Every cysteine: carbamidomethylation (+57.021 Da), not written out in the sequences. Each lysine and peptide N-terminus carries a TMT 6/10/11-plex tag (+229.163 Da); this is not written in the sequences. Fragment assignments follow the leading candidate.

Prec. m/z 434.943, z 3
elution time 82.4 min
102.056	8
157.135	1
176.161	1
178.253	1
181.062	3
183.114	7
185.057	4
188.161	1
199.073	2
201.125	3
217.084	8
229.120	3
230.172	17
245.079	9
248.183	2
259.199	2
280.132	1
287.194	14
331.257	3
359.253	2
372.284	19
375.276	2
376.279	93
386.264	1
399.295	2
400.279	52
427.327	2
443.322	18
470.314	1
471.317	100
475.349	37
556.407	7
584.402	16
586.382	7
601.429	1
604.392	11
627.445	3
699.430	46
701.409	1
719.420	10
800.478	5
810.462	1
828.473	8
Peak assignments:
376.28 y1
475.35 y2
604.39 y3
719.42 y4
287.19 b1
400.28 b2
471.32 b3
584.40 b4
699.43 b5
828.47 b6
359.25 y1-NH3
586.38 y3-H2O
701.41 y4-H2O
810.46 b6-H2O
259.20 a1
372.28 a2
443.32 a3
556.41 a4
800.48 a6
201.13 internal-ID-CO
217.08 internal-DE-CO
229.12 internal-ID
245.08 internal-DE
102.06 imm. E
230.17 whole tag
Best hit: GLAIDEVK
Reliability: near certain
Elemental formula: C53[13C]8H105N11[15N]2O17; Monoisotopic mass: 1301.7960 Da; Intensity explained: 93%; Species: Desulfitobacterium hafniense; Neutral mass: 1301.807 Da; Order not fixed by the main ion series: none

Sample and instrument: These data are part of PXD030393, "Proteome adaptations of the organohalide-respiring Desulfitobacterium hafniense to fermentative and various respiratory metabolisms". The sample originates from Desulfitobacterium hafniense DCB-2. Experimental condition: strain: DCB-2; material: cells; extract: OFF-Gel peptide fraction; fraction: 02. The digest was prepared with trypsin. Instrument: Orbitrap Fusion Lumos; fragmentation: HCD.